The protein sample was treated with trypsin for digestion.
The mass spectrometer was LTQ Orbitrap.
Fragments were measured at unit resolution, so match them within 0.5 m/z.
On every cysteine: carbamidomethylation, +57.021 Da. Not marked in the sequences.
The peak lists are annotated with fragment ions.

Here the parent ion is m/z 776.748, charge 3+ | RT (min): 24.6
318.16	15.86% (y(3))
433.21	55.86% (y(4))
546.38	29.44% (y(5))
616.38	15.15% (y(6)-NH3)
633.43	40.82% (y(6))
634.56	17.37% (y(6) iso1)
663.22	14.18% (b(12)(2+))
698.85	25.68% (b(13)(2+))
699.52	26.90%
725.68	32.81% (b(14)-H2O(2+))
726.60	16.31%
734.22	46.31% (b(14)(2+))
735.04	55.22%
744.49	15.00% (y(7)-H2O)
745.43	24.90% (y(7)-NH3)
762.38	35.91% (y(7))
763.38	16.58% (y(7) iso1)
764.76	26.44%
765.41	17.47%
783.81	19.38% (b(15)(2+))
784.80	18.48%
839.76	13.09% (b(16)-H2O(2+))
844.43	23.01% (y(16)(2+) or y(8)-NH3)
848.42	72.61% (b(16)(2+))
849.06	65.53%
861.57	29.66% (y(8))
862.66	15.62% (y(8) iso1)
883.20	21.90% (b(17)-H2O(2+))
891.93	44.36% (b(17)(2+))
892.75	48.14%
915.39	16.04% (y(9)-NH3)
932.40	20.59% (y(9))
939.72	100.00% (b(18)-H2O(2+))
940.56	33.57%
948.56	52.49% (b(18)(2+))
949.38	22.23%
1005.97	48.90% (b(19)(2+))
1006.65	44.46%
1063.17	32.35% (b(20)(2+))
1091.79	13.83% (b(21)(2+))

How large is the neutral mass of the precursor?
2327.222 Da, which is the difference m/z − 1.00728 multiplied by 3.

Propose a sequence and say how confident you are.
LADIVEKNTDLLAAVESLDNGK
Probability correct: 99%

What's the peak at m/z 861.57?
m/z: 861.57 | Ion: y(8) | Description: the last 8 residues (VESLDNGK), charge 1+